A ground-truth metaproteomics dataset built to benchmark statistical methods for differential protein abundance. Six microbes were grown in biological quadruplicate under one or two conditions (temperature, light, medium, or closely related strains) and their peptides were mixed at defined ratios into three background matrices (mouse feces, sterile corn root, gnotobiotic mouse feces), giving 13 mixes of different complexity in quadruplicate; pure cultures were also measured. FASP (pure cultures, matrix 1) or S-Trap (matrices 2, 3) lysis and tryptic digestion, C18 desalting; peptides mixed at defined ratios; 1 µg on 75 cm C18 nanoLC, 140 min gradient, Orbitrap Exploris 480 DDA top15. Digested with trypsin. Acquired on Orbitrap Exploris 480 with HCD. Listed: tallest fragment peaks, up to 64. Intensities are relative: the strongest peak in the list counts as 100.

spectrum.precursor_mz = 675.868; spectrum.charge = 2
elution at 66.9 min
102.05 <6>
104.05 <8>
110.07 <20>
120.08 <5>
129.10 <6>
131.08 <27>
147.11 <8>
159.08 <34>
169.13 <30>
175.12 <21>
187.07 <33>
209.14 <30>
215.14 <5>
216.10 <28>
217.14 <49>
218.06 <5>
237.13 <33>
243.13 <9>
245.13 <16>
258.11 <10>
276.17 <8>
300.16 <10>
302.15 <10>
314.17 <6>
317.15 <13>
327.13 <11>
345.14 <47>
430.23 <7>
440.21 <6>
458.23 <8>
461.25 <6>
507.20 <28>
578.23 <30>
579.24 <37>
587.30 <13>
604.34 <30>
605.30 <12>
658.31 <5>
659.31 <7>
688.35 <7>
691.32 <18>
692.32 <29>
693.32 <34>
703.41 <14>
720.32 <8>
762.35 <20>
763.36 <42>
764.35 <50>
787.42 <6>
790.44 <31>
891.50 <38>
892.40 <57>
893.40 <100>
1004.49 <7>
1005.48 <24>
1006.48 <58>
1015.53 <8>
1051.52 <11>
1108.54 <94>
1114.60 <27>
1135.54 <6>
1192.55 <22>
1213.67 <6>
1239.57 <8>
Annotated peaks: 237.13: b2, 209.14: a2, 1114.60: y10, 110.07: immonium H, 587.30: y5, 1015.53: y9, 147.11: y1, 688.35: y6, 1213.67: y11, 129.10: y1-H2O, 787.42: y7, 102.05: immonium E
Possible sequences:
#1 HVVDIVTPDEVK (prob. 90%)
Modified residues: none | Formula: C60H99N15O20 | Share of listed intensity explained: 12% | Backbone bonds with an ion: 7 of 11 | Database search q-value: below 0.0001 | Observed mass: 1349.721 Da
Probably co-isolated: SAGEIEALAGC[Carbamidomethyl]DR (2+, m/z 674.81): 159.08: b2, 175.12: y1, 216.10: b3, 345.14: b4, 458.23: b5, 507.20: y4, 578.23: y5, 691.32: y6, 762.35: y7